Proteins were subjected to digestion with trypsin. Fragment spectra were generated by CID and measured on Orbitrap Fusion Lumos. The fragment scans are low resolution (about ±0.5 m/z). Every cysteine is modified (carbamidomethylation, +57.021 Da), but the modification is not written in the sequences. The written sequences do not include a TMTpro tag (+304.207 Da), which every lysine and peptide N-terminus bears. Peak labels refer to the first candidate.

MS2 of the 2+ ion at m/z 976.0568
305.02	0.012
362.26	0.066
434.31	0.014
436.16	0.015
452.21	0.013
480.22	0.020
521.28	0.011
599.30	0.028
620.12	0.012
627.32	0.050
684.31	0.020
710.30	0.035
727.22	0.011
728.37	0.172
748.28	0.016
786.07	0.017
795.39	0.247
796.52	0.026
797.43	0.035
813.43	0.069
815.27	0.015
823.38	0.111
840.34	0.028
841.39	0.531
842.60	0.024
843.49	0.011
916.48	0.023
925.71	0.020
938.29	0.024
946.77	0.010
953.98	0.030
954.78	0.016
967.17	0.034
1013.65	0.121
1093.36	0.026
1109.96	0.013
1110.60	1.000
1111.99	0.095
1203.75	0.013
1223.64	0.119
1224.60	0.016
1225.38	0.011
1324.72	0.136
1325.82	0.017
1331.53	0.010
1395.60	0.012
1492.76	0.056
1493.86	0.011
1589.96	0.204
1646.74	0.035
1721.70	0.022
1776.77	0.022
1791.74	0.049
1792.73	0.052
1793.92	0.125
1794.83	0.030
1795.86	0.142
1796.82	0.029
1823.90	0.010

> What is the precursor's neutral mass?
Taking the proton mass 1.00728 off the m/z and then multiplying by 2 gives 1950.099 Da.

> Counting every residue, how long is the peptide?
A total of 16 residues.

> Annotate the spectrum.
521.28: y4 | 916.48: y8 | 1013.65: y9 | 1110.60: y10 | 1223.64: y11 | 1324.72: y12 | 1492.76: y14 | 1589.96: y15 | 795.39: y15^2 | 362.26: b1 | 627.32: b4 | 728.37: b5 | 841.39: b6 | 1203.75: b10 | 710.30: b5-H2O | 823.38: b6-H2O | 599.30: a4 | 813.43: a6 | 967.17: parent-H2O^2 | 1224.60: y11 13C | 1325.82: y12 13C | 1493.86: y14 13C

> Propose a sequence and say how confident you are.
GPPATLPPPAQVQAFR
Reliability: confident